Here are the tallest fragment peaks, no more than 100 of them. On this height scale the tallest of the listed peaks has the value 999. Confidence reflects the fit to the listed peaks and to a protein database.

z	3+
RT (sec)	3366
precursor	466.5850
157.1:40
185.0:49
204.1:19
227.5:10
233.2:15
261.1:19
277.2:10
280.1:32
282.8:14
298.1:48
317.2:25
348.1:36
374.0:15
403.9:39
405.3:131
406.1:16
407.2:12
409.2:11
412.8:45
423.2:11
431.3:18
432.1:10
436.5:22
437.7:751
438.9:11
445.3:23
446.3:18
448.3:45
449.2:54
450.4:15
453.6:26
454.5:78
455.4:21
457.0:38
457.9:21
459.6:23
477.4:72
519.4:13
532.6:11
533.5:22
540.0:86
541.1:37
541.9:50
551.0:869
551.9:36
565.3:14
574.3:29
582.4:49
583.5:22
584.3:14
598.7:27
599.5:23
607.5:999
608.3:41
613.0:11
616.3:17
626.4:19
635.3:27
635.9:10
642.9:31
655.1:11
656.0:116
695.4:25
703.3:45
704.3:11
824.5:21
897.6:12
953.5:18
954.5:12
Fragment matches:
mz,ion
157.1,a2
185.0,b2
280.1,b3-H2O
298.1,b3
317.2,y3
348.1,y6++
405.3,y10+++
412.8,y7++
437.7,y11+++
445.3,b4
477.4,y8++
551.0,y9++
574.3,b5
582.4,y5
583.5,y5 13C
607.5,y10++
656.0,y11++
695.4,y6
703.3,b6
704.3,b6 13C
824.5,y7
Interpretation: SPIFEELQHLGK
Probability correct: 99%
Alternative assignments: -
PTMs: none
Elemental formula: C64H100N16O19
Theoretical neutral mass: 1396.7351 Da
Error: -1.4 ppm
Share of listed intensity explained: 75%
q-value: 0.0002

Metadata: Experimental condition: run type: fraction series; organism: Methanosaeta and Candidatus Velamenicoccus archaeovorus (enrichment culture); material: cells; medium: methanogenic medium with limonene as carbon source; extract: 10 000 S pellet (10kS cells); fraction: gel slice 02. The protease here was trypsin. Instrument used: LTQ Orbitrap Velos. Fragmentation used: CID. Expect fragment mass errors of up to 0.5 m/z.